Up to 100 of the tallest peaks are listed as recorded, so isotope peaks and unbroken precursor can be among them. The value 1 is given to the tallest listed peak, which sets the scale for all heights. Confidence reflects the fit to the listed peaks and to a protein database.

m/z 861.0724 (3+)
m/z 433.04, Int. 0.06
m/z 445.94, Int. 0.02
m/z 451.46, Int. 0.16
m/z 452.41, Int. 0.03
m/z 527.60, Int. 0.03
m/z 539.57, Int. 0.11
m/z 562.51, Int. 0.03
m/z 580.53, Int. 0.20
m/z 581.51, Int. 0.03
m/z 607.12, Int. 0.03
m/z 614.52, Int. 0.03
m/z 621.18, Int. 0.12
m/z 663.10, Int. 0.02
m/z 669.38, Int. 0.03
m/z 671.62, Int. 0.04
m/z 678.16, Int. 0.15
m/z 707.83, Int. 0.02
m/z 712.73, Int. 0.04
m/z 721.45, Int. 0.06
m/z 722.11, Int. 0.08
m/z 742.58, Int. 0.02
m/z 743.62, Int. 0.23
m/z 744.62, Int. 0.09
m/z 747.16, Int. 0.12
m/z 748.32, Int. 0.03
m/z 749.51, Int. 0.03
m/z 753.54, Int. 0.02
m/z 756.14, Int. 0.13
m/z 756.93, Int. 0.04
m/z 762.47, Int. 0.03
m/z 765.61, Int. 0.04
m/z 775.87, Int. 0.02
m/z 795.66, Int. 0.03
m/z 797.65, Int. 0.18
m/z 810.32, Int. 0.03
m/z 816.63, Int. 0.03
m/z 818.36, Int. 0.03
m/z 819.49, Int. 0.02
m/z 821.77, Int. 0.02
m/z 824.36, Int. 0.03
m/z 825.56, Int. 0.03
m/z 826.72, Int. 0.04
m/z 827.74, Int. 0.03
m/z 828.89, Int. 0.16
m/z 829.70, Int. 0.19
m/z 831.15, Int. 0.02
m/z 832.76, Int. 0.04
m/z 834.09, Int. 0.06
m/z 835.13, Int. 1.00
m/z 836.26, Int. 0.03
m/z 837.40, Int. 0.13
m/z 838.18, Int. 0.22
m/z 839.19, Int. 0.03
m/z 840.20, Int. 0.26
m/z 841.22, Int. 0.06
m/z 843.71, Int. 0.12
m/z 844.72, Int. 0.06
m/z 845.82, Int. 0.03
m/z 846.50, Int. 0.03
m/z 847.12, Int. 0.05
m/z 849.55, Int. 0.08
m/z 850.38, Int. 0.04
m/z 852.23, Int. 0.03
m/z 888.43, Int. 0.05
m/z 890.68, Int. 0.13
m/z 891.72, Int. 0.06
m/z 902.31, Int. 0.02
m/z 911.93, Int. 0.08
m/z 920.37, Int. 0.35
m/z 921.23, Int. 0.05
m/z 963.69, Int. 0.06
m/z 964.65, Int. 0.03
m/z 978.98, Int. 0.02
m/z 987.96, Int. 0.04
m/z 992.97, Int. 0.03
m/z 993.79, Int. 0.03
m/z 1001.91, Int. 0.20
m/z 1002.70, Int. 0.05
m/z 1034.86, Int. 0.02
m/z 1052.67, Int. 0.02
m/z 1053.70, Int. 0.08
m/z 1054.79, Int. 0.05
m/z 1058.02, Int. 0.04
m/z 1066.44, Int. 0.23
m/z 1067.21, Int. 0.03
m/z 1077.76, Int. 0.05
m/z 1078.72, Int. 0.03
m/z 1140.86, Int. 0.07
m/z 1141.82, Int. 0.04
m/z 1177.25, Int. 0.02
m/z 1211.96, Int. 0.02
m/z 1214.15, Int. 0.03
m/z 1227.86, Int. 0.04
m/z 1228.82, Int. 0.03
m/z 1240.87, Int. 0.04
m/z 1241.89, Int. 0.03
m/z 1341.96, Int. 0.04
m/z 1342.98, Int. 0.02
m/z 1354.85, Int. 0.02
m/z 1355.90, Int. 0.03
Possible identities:
#1 (tmtpro)-HC(cam)FDVNYNSSYM(ox)YEK(tmtpro) 0.99
Modifications: a TMTpro tag on the N-terminus, carbamidomethylation on C2, oxidation on M12 and a TMTpro tag on K15; Formula: C102[13C]14H167N23[15N]4O35S2; Precursor mass error: +1.7 ppm; Explained intensity: 35%; Backbone bonds with an ion: 9 of 14; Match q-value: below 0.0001; Protein: Zinc finger protein Aiolos (IKZF3, Q9UKT9); Neutral mass: 2580.195 Da
Identified fragments: [(451.46, "y1+"), (452.41, "y1+ 13C"), (539.57, "b6++"), (562.51, "y2-H2O+"), (580.53, "y2+"), (581.51, "y2+ 13C"), (621.18, "b7++"), (678.16, "b8++"), (743.62, "y3+"), (744.62, "y3+ 13C"), (756.14, "b10-H2O++"), (890.68, "y4+"), (891.72, "y4+ 13C"), (920.37, "b12++"), (963.69, "b5+"), (964.65, "b5+ 13C"), (1001.91, "b13++"), (1053.70, "y5+"), (1054.79, "y5+ 13C"), (1066.44, "b14++"), (1077.76, "b6+"), (1078.72, "b6+ 13C"), (1354.85, "b8+")]

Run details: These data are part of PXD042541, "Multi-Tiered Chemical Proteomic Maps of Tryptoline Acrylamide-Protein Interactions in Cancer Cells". Organism of origin: Homo sapiens. The study maps protein targets of stereochemically defined, alkyne-tagged tryptoline acrylamide electrophiles (stereoprobes) in human cancer cells. It combines protein-directed and cysteine-directed activity-based protein profiling of compound-treated cells. Each run appears to combine several compound treatments in one multiplexed sample. Recorded for this sample: strain: Ramos; material: cells. Proteins were cut into peptides with trypsin. Fragmentation technique: CID. Fragment masses are of low resolution, good to about 0.5 m/z.